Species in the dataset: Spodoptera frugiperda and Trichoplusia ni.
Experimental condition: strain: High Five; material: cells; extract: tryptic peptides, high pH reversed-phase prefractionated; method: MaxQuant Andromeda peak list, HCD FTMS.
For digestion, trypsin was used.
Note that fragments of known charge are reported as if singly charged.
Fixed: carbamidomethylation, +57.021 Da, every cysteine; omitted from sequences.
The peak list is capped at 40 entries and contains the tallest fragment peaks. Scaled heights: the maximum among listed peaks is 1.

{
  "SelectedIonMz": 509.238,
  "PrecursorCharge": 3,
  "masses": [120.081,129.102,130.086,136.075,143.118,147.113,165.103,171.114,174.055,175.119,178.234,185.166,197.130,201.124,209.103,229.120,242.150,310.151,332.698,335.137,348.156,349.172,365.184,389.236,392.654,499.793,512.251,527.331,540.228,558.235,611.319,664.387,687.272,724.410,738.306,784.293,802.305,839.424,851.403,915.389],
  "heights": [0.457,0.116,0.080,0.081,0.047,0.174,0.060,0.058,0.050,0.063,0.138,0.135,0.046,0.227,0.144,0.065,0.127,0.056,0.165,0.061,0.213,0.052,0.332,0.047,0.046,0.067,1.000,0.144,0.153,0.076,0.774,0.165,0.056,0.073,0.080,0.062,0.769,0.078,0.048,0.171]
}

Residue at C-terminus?
Lysine (K).

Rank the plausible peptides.
- AHTM(ox)TEDIVFW(diox)K | very likely

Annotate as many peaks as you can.
120.081 -> F immonium; 129.102 -> y(1)-H2O; 130.086 -> y(1)-NH3; 147.113 -> y(1); 201.124 -> DI-CO internal; 209.103 -> b(2); 229.120 -> DI internal; 310.151 -> b(3); 335.137 -> b(6)-H2O^2; 348.156 -> y(2)-NH3; 365.184 -> y(2); 392.654 -> b(7)-H2O^2; 512.251 -> y(3); 540.228 -> b(5)-H2O; 558.235 -> b(5); 611.319 -> y(4); 687.272 -> b(6); 724.410 -> y(5); 738.306 -> b(7)-CH4SO; 784.293 -> b(7)-H2O; 802.305 -> b(7); 839.424 -> y(6); 915.389 -> b(8)